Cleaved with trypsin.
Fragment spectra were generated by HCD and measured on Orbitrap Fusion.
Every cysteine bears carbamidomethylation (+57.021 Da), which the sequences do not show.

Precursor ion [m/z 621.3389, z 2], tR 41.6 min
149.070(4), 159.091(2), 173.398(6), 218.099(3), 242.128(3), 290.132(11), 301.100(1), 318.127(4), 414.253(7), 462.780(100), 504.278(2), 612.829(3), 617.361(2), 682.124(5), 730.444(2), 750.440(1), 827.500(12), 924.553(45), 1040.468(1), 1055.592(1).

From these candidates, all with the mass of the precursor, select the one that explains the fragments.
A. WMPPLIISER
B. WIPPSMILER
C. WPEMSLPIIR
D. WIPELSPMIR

Answer: A
How many b and y ions match? 9 for A, 1 for B, 1 for C and 1 for D.

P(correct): 0.99
Ion assignments:
Imm-W	159.091
a2+	290.132
b2+	318.127
y7++	414.253
y8++	462.780
y4+	504.278
precursor-NH3++	612.829
y5+	617.361
y6+	730.444
y7+	827.500
y8+	924.553
y9+	1055.592